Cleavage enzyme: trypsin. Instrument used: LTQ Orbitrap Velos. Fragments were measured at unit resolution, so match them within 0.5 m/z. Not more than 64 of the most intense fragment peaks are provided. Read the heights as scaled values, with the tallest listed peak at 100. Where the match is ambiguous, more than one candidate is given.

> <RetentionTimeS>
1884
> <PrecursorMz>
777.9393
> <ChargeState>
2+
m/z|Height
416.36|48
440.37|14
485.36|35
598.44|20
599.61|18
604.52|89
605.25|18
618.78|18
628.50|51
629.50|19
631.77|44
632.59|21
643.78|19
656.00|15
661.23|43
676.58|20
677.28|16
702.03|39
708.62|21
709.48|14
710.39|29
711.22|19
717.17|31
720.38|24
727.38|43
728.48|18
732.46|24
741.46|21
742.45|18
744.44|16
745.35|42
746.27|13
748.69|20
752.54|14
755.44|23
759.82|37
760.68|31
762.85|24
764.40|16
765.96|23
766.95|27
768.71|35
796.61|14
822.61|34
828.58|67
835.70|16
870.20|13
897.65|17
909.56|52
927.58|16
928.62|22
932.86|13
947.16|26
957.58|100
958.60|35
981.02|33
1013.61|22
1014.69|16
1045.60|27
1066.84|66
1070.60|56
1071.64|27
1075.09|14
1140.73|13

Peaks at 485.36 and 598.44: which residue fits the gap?
Measured gap 113.08 versus residue mass 113.08: a match to leucine or isoleucine (L/I).

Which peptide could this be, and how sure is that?
SFLHLESLPDKLR, almost certain

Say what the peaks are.
y3 +KLR at 416.36, y5 +PD at 628.50, y6 +L at 741.46, y7 +S at 828.58, y8 +E at 957.58, y9 +L at 1070.60, y10^2 +H at 604.52, y11^2 +L at 661.23, b4 at 485.36, b5 +L at 598.44, b6 +E at 727.38, b8 +SL at 927.58, b8-H2O at 909.56, precursor-H2O^2 at 768.71, y5+i at 629.50, b6+i at 728.48, y8+i at 958.60, y9+i at 1071.64

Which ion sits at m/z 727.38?
m/z 727.38 = b6; the first 6 residues (SFLHLE), charge 1+.

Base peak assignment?
The peak at m/z 957.58 comes from y8, that is, the last 8 residues (ESLPDKLR), charge 1+.

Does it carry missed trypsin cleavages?
Yes, 1; the enzyme did not cut after K11.